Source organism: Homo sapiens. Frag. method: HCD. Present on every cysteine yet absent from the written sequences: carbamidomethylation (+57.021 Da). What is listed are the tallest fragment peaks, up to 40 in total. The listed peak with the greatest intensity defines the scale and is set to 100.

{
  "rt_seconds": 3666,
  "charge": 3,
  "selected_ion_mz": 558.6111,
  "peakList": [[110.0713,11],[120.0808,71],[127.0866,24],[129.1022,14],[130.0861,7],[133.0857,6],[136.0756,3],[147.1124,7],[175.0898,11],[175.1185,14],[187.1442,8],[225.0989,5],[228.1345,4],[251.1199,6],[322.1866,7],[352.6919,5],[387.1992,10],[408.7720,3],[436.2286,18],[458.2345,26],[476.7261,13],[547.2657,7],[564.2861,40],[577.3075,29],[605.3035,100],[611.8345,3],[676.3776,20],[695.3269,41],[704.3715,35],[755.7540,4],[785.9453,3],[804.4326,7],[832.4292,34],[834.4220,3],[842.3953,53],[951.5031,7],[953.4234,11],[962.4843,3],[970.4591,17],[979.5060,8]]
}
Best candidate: RTEAFVQFMQNFR [near certain]
PTMs: none | Chemical formula: C75H112N22O20S | Calculated monoisotopic mass: 1672.8144 Da | Error: -1.7 ppm | Bonds covered: 10 of 12 | From protein: Chondroitin sulfate N-acetylgalactosaminyltransferase 2 (CSGALNACT2, Q8N6G5) | Location: 281-293
Fragment ions:
- 120.08: immonium F
- 175.12: y1
- 228.13: int. VQ
- 322.19: y2
- 352.69: b6 2+
- 387.20: b3
- 436.23: y3
- 458.23: b4
- 547.27: y4-NH3
- 564.29: y4
- 577.31: a5
- 605.30: b5
- 676.38: a6
- 695.33: y5
- 704.37: b6
- 804.43: a7
- 832.43: b7
- 842.40: y6
- 951.50: a8
- 953.42: y7-NH3
- 970.46: y7
- 979.51: b8